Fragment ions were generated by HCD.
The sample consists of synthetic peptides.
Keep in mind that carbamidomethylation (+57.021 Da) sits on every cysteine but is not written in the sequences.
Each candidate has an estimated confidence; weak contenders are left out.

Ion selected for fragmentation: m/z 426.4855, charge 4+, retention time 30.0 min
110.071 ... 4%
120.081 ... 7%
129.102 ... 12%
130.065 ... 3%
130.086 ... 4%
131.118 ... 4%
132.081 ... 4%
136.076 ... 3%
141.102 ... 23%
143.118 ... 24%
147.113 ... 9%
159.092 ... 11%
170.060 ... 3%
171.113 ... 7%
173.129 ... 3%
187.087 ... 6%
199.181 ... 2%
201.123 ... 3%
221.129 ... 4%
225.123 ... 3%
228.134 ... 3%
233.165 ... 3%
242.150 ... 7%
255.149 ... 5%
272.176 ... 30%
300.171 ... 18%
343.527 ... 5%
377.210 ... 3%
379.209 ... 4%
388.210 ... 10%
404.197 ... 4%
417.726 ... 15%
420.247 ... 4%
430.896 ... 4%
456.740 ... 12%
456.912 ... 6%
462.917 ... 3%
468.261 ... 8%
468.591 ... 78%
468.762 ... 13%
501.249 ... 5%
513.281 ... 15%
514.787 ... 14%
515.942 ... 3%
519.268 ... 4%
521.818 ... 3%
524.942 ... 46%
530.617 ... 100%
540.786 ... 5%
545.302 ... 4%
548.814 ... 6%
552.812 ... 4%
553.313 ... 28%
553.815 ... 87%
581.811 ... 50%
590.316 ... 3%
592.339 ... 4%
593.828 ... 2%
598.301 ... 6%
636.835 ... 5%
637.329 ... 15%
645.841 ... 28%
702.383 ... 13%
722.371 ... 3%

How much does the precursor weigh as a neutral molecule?
1701.913 Da, which is the difference m/z − 1.00728 multiplied by 4.

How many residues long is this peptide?
Number of residues: 14.

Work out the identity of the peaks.
110.071 = imm H | 129.102 = y1-H2O | 130.086 = y1-NH3 | 143.118 = internal-LG-CO | 147.113 = y1 | 159.092 = imm W | 171.113 = internal-LG | 242.150 = internal-LQ | 272.176 = a2 | 300.171 = b2 | 379.209 = internal-LQH | 388.210 = y10+++ | 404.197 = y3 | 430.896 = y11+++ | 456.740 = y8++ | 468.591 = y12+++ | 501.249 = y4 | 513.281 = y9++ | 530.617 = y13+++ | 553.313 = b9++ | 581.811 = y10++ | 598.301 = y5 | 636.835 = y11-H2O++ | 637.329 = y11-NH3++ | 645.841 = y11++ | 702.383 = y12++

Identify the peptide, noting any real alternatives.
LWLQHLGRTPPPCK
Posterior probability: 99%

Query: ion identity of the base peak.
The peak at m/z 530.617 is y13+++: the last 13 residues (WLQHLGRTPPPCK), charge 3+.

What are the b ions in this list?
b2 and b9.

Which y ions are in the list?
y1, y3, y4, y5, y8, y9, y10, y11, y12 and y13.

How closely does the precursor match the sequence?
Theoretical m/z 426.4857; mass error -0.5 ppm.